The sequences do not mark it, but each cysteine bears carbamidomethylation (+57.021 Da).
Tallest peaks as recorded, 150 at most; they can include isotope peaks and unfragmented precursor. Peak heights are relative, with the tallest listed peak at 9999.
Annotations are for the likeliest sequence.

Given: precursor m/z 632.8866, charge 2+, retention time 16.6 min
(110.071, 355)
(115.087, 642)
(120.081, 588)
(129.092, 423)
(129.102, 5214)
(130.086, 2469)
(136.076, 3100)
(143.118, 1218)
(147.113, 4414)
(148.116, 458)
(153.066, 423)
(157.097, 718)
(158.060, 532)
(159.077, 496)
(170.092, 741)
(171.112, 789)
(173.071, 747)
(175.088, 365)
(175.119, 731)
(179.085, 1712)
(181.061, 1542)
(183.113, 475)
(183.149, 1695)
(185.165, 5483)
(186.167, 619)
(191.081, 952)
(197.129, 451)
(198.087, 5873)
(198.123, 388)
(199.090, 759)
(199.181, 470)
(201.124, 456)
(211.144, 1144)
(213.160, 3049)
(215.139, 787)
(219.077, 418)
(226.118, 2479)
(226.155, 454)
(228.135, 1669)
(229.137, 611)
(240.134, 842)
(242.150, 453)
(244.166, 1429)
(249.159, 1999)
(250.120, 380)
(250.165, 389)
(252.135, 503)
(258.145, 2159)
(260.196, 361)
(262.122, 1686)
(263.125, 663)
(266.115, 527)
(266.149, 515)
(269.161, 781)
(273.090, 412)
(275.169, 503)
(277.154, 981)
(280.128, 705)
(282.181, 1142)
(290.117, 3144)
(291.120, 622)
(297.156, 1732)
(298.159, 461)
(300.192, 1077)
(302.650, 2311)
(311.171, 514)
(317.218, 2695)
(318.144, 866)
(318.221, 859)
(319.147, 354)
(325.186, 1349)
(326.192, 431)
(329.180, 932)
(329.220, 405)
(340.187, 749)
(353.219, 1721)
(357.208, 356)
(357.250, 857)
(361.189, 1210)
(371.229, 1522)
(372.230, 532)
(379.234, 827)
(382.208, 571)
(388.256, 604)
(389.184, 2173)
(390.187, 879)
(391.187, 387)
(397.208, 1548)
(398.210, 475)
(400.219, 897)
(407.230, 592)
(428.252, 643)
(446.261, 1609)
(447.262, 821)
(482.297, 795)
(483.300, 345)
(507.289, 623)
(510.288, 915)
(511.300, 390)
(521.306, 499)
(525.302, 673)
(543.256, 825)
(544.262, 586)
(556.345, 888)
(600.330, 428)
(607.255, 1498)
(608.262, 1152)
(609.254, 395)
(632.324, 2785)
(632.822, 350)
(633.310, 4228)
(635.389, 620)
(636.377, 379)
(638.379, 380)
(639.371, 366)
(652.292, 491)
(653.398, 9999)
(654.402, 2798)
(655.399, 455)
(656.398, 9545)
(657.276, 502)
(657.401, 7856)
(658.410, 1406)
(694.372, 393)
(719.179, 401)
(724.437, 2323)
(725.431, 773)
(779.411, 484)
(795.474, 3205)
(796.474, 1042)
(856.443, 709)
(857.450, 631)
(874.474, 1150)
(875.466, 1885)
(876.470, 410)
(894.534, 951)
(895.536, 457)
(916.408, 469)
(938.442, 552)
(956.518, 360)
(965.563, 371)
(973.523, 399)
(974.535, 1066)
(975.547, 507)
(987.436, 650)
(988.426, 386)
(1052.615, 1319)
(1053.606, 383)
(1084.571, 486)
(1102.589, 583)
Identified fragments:
129.10 y_1-H2O
130.09 y_1-NH3
147.11 y_1
148.12 y_1 isotope
185.17 a_2
186.17 a_2 isotope
213.16 b_2
240.13 int. AAP
242.15 int. AVA
258.15 y_2-NH3
266.15 int. APP
275.17 y_2
282.18 b_3-H2O
300.19 b_3
329.18 int. SAVA
353.22 b_4-H2O
371.23 b_4
372.23 b_4 isotope
379.23 int. PPAL
388.26 y_3
556.35 y_5
636.38 y_6-NH3
653.40 y_6
654.40 y_6 isotope
655.40 y_6 2nd isotope
724.44 y_7
795.47 y_8
796.47 y_8 isotope
894.53 y_9
895.54 y_9 isotope
1052.62 y_11
Candidates: {"IVSAVAAPPALQK": "99%"}
Chemical formula: C58H101N15O16 | Calculated monoisotopic mass: 1263.7551 Da | Precursor error: +2.8 ppm | Backbone bonds with an ion: 10 of 12 | Protein: uracil phosphoribosyltransferase (LOC100821601, I1HIU1) | Residues: 242-254 | Organism: Brachypodium distachyon | Stretches of unproven order: I1-V2, P9-A10

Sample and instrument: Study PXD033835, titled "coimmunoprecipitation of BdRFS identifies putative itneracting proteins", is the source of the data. Biological source: Brachypodium distachyon. Sample conditions: material: leaf; health: healthy; extract: co-immunoprecipitation eluate, in-gel trypsin digest. The protease here was trypsin. Acquisition details: instrument Q Exactive HF, fragmentation HCD.